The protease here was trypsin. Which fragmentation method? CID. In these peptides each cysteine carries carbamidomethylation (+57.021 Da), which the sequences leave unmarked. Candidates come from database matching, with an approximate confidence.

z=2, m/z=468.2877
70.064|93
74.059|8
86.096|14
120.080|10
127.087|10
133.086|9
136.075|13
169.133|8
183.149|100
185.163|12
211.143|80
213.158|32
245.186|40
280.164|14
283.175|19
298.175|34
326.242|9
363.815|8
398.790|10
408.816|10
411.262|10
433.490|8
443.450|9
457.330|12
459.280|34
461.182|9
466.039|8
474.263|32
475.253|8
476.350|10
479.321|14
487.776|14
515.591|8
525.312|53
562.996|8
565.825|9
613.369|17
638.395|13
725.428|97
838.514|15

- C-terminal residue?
  Arginine, i.e. R.

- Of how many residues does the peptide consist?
  The peptide has 9 residues.

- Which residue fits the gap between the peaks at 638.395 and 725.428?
  The spacing of 87.033 matches serine (S), whose residue mass is 87.032.

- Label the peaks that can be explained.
  525.312 [y5], 638.395 [y6 +L], 725.428 [y7 +S], 838.514 [y8 +L], 211.143 [b2 +PL], 298.175 [b3 +S], 411.262 [b4 +L], 280.164 [b3-18], 183.149 [a2], 459.280 [prec-18^2+], 70.064 [Imm-P], 86.096 [Imm-L/I]

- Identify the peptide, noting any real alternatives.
  PLSLPVGPR
Confidence: 98%

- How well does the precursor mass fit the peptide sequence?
  That is an error of +0.9 ppm, since the calculated m/z is 468.2873.

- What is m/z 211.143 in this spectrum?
  m/z 211.143, ion b2, the first 2 residues (PL), charge 1+.

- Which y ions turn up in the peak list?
  y5, y6, y7 and y8.